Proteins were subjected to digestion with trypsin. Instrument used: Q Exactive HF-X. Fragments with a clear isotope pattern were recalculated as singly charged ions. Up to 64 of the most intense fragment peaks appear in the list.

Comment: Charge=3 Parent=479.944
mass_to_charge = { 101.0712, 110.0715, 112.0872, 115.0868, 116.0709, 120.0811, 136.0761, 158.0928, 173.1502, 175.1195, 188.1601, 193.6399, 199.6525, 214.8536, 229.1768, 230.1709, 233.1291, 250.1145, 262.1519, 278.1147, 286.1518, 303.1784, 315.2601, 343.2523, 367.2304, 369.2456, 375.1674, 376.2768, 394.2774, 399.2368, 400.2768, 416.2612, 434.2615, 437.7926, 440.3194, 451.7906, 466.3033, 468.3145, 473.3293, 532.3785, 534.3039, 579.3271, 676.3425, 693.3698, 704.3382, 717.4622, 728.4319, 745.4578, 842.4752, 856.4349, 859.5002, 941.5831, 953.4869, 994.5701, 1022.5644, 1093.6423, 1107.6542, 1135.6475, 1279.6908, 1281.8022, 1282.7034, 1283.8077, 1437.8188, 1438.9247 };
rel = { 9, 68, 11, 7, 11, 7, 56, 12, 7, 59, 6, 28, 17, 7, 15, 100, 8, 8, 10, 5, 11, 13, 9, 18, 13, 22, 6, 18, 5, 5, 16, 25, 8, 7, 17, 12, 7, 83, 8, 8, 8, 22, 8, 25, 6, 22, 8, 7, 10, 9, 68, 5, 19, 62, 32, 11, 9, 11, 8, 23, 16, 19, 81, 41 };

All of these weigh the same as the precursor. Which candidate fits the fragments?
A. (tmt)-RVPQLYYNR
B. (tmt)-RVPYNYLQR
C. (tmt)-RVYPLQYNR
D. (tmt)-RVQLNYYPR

Candidate B.

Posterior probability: 99%
Assignments:
  230.1709 whole tag
  468.3145 b2-NH3
  1437.8188 precursor
  859.5002 b5
  994.5701 a6
  175.1195 y1
  136.0761 imm(Y)
  1022.5644 b6
  193.6399 b1++
  416.2612 y3
  693.3698 y5
  717.4622 a4
  579.3271 y4
  953.4869 y7
  303.1784 y2
  158.0928 y1-NH3
  112.0872 imm(R-NH3)
  286.1518 y2-NH3
  1135.6475 b7
  842.4752 b5-NH3
  101.0712 imm(Q)
  1107.6542 a7
  856.4349 y6
  728.4319 b4-NH3
  676.3425 y5-NH3
  745.4578 b4
  375.1674 internal PYN
  399.2368 y3-NH3